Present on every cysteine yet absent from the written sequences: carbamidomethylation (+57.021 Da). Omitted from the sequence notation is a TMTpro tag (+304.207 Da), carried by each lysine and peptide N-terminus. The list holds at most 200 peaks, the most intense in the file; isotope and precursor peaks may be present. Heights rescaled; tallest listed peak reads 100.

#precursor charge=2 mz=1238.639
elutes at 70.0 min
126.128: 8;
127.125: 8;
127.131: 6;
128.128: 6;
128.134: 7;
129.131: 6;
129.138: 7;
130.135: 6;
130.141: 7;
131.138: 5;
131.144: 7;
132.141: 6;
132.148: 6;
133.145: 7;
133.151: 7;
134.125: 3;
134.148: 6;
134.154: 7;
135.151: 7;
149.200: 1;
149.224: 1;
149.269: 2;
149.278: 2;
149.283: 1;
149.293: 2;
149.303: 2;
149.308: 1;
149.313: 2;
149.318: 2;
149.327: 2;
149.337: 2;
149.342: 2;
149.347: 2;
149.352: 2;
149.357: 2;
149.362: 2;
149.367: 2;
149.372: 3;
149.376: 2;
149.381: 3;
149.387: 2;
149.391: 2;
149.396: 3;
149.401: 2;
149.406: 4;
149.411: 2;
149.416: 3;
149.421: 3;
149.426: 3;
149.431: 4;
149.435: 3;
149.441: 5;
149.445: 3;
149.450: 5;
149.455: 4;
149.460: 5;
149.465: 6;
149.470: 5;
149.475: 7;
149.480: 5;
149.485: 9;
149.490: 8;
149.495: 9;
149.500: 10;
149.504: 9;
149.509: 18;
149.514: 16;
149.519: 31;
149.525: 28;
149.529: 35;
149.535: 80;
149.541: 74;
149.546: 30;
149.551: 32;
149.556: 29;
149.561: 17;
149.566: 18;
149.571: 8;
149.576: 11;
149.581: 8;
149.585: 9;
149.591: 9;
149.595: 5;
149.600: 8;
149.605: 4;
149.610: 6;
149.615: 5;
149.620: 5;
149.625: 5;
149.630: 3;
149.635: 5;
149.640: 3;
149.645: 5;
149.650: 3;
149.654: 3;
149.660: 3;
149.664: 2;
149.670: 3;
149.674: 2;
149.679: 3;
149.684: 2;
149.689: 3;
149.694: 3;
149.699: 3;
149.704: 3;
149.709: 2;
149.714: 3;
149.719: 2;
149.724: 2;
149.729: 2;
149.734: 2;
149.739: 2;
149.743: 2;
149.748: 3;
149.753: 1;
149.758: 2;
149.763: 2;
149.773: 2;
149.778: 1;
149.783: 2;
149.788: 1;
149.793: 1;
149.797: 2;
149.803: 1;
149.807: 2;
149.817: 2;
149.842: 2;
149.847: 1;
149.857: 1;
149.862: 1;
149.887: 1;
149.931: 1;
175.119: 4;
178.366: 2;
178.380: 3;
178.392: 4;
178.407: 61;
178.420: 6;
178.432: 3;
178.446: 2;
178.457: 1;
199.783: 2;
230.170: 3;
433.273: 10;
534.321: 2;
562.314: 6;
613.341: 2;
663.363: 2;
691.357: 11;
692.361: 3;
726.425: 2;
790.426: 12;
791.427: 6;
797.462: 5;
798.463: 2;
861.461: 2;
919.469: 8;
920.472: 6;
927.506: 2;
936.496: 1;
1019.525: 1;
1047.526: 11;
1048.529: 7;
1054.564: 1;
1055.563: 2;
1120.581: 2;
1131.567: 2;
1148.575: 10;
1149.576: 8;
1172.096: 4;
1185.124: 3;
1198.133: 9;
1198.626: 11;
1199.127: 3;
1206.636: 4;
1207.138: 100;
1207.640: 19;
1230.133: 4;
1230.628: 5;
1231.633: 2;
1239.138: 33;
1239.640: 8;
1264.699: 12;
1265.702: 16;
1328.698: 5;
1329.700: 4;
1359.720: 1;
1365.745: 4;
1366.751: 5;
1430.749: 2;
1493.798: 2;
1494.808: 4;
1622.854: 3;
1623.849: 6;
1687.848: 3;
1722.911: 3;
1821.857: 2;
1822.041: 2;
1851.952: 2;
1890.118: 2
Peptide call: QEEVEQTPLQEALNQLM[Oxidation]R
Chance of being right: 0.90
PTMs: oxidation on M17
Calculated mass: 2475.2600 Da
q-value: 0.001
From protein: Bromodomain-containing protein 7 (BRD7, Q9NPI1)
Order not fixed by the main ion series: P8-E11, A12-M17
Peak assignments:
126.128	tag reporter
127.125	tag reporter
127.131	tag reporter
128.128	tag reporter
128.134	tag reporter
129.131	tag reporter
129.138	tag reporter
130.135	tag reporter
130.141	tag reporter
131.138	tag reporter
131.144	tag reporter
132.141	tag reporter
132.148	tag reporter
133.145	tag reporter
133.151	tag reporter
134.148	tag reporter
134.154	tag reporter
135.151	tag reporter
175.119	y(1)+
433.273	b(1)+
534.321	a(2)+
562.314	b(2)+
613.341	y(5)-CH4SO+
663.363	a(3)+
691.357	b(3)+
692.361	b(3)+ iso1
726.425	y(6)-CH4SO+
790.426	b(4)+
791.427	b(4)+ iso1
797.462	y(7)-CH4SO+
798.463	y(7)-CH4SO+ iso1
861.461	y(7)+
919.469	b(5)+
920.472	b(5)+ iso1
1019.525	a(6)+
1047.526	b(6)+
1048.529	b(6)+ iso1
1054.564	y(9)-CH4SO+
1055.563	y(9)-CH4SO+ iso1
1120.581	a(7)+
1148.575	b(7)+
1149.576	b(7)+ iso1
1206.636	precursor-CH4SO++
1230.133	precursor-NH3++
1230.628	precursor-NH3++ iso1
1264.699	y(11)-CH4SO+
1265.702	y(11)-CH4SO+ iso1
1328.698	y(11)+
1329.700	y(11)+ iso1
1365.745	y(12)-CH4SO+
1366.751	y(12)-CH4SO+ iso1
1493.798	y(13)-CH4SO+
1494.808	y(13)-CH4SO+ iso1
1622.854	y(14)-CH4SO+

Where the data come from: The sample originates from Homo sapiens. Digestion: trypsin. MS2 spectra: HCD, acquired on Orbitrap Fusion Lumos.